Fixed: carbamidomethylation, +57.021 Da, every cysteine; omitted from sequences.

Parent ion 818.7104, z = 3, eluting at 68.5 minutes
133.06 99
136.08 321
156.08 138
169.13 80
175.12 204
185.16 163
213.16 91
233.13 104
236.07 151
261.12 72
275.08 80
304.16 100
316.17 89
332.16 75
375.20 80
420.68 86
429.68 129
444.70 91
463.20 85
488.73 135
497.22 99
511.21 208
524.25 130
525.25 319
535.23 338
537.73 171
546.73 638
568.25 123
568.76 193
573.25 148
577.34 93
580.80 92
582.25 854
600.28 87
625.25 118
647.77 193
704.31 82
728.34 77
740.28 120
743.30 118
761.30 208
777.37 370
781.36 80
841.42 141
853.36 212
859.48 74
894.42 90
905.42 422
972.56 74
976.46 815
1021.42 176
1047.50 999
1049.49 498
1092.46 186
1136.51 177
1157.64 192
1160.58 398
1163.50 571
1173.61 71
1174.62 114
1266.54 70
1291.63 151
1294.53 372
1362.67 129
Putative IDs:
* ADRDESSPYAAMLAAQK(+114.04)CAER (prob. 99%)
Modified residues: a diglycine remnant of ubiquitin on K17
Chemical formula: C99H160N32O37S2
Monoisotopic mass: 2453.1064 Da
Precursor error: +1.2 ppm
Cleavages seen: 14 of 20
Neutral mass: 2453.109 Da
Order not fixed by the main ion series: A1-S7
What each peak is:
136.08 → immonium Y
175.12 → y1+
233.13 → int(PY-CO)
261.12 → int(PY)
304.16 → y2+
316.17 → int(AML)
332.16 → int(PYA)
375.20 → y3+
420.68 → b8-H2O++
429.68 → b8++
444.70 → y6-NH3++
488.73 → y7++
511.21 → b9++
524.25 → y8++
535.23 → y4+
537.73 → b10-H2O++
546.73 → b10++
573.25 → b11-H2O++
580.80 → y9++
582.25 → b11++
647.77 → b12++
704.31 → b13++
743.30 → b7-H2O+
761.30 → b7+
777.37 → y5+
905.42 → y6+
976.46 → y7+
1021.42 → b9+
1047.50 → y8+
1092.46 → b10+
1160.58 → y9+
1163.50 → b11+
1266.54 → a12+
1291.63 → y10+
1294.53 → b12+
1362.67 → y11+

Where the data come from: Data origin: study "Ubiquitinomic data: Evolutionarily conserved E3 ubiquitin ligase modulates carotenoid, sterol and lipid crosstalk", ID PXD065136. The specimen is from Phaffia rhodozyma. Experimental condition: strain: CBS 6938; genotype: wild type; material: cells; time: 12 h culture; extract: K-ε-GG ubiquitin remnant peptide enrichment. Protease: trypsin. Fragment spectra were generated by HCD and measured on Q Exactive HF-X.